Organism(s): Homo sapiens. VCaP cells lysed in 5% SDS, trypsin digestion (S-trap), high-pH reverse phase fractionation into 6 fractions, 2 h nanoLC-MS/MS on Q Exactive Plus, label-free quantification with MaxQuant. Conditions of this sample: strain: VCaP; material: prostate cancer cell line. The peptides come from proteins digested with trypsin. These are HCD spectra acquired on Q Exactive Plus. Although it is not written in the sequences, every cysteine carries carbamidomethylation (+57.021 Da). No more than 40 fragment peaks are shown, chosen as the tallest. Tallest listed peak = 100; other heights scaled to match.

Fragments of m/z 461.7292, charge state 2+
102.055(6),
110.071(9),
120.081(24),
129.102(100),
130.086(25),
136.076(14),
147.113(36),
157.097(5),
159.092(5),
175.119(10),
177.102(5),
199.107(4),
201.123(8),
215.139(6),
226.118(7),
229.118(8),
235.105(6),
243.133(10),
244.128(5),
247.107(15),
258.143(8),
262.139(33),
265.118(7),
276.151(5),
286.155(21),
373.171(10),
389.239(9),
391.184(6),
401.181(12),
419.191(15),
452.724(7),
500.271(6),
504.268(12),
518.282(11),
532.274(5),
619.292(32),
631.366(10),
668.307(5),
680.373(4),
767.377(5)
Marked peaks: 147.11 y(1); 262.14 y(2); 391.18 y(3); 504.27 y(4); 619.29 y(5); 419.19 b(3); 532.27 b(4); 129.10 y(1)-H2O; 130.09 y(1)-NH3; 244.13 y(2)-H2O; 373.17 y(3)-H2O; 286.16 b(2)-H2O; 401.18 b(3)-H2O; 452.72 precursor-H2O++; 201.12 internal DL-CO; 215.14 internal LE-CO; 229.12 internal DL; 243.13 internal LE; 102.06 immonium E; 120.08 immonium F
First choice: (+27.99)-FKDLEDK
Confidence: 90%
Other candidates: none in contention
Modified residues: formylation on the N-terminus
Chemical formula: C41H63N9O15
Calculated mass: 921.4444 Da
Cleavages seen: 5 of 6
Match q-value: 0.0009
Source protein: Ubiquitin carboxyl-terminal hydrolase 14 (USP14, P54578)
Location: 374-380
Measured neutral mass: 921.444 Da